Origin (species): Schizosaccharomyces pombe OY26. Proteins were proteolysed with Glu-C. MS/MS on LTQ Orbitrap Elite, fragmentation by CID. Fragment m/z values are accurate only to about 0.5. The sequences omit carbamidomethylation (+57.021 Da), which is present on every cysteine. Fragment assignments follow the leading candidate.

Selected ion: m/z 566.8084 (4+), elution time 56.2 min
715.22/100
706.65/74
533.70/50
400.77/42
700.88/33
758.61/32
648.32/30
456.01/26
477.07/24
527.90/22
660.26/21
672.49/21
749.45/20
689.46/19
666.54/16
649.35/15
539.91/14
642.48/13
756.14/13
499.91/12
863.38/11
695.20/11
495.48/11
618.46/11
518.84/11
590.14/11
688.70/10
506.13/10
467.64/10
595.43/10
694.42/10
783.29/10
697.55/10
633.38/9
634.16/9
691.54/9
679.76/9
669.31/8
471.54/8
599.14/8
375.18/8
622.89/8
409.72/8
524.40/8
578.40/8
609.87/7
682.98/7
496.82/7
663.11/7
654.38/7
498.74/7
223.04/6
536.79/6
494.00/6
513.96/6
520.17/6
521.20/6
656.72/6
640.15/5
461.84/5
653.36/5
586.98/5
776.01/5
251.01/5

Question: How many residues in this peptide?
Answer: Peptide length = 22 residues.

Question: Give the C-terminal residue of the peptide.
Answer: Glutamate [E].

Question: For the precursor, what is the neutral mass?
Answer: 2263.204 Da, calculated as (m/z − 1.00728) × 4.

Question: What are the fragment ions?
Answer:
251.01: b2
539.91: b16^3+
595.43: b11^2+
648.32: y6
649.35: y6 iso1
679.76: b13^2+
715.22: b14^2+
749.45: y7
758.61: b15^2+
863.38: b8

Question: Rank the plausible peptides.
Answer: YSLAGKKDVKVPAASTDGKSIE
Estimated confidence: 0.99

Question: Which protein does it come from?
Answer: Nucleoporin nup61 (nup61, Q9USL4), residues 499 to 520.

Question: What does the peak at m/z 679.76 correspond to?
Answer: Ion b13^2+ is the peak at m/z 679.76: the first 13 residues (YSLAGKKDVKVPA), charge 2+.